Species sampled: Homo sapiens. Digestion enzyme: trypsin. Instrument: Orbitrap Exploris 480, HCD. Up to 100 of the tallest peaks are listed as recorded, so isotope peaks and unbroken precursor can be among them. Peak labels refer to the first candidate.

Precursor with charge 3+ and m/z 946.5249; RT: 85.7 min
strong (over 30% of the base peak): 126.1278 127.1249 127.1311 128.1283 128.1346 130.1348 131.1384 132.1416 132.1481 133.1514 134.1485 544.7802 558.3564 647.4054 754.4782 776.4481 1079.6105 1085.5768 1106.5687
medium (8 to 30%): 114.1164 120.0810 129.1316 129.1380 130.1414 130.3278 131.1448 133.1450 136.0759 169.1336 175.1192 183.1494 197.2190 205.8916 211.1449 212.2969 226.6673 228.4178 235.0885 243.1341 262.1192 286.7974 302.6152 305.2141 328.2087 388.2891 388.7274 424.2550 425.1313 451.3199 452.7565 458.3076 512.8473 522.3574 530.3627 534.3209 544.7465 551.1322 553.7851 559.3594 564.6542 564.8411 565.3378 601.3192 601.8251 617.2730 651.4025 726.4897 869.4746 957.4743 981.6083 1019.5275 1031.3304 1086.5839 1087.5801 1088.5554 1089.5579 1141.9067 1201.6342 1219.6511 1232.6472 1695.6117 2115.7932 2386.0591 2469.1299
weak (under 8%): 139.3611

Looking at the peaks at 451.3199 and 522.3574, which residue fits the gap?
Here the gap is 71.0375, a match for alanine (A) with its residue mass of 71.0371.

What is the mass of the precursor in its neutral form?
First m/z − 1.00728, then × 3: 2836.553 Da.

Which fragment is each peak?
126.13 = tag reporter, 127.12 = tag reporter, 127.13 = tag reporter, 128.13 = tag reporter, 128.13 = tag reporter, 129.13 = tag reporter, 129.14 = tag reporter, 130.13 = tag reporter, 130.14 = tag reporter, 131.14 = tag reporter, 131.14 = tag reporter, 132.14 = tag reporter, 132.15 = tag reporter, 133.15 = tag reporter, 133.15 = tag reporter, 134.15 = tag reporter, 305.21 = tag ion, 451.32 = y1, 522.36 = y2, 534.32 = b2, 647.41 = b3, 651.40 = y3, 776.45 = b4, 869.47 = y5, 1019.53 = b6, 1079.61 = y7, 1088.56 = b7-H2O, 1089.56 = b7-H2O M+1, 1106.57 = b7, 1201.63 = b8-H2O, 1219.65 = b8

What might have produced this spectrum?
{"[TMTpro]-TQLEQDSIIEALLPLSMEAK[TMTpro]": 0.99}